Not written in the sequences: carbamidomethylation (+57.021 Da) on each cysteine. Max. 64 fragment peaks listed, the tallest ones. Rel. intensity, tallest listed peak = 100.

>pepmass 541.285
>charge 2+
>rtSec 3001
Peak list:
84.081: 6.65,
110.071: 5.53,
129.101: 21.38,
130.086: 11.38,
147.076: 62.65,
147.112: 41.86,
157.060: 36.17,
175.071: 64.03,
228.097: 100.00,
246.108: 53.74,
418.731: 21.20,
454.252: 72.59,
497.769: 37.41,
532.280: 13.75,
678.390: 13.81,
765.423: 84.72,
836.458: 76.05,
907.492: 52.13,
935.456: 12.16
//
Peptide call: SSAASFRVEK
Certainty: near certain, 99%
Molecular formula: C46H76N14O16 | Theoretical neutral mass: 1080.5564 Da | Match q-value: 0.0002 | From protein: Aspartate ammonia-lyase (aspA, Q88C45) | Residues: 6-15 | Observed mass: 1080.555 Da
Interpreted peaks:
84.08 imm. K-NH3
129.10 y1-H2O
130.09 y1-NH3
147.08 a2
147.11 y1
157.06 b2-H2O
175.07 b2
228.10 b3-H2O
246.11 b3
418.73 y7²⁺
454.25 y8²⁺
497.77 y9²⁺
532.28 precursor-H2O²⁺
678.39 y5
765.42 y6
836.46 y7
907.49 y8
935.46 b9

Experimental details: The sample was prepared from Pseudomonas putida KT2440. The sample: strain: PaW85 (KT2440 isogenic); material: whole cells; genotype: truA deletion; medium: M9 glucose + casamino acids; time: mid-log phase. The protease used was trypsin. Data were collected on LTQ Orbitrap XL.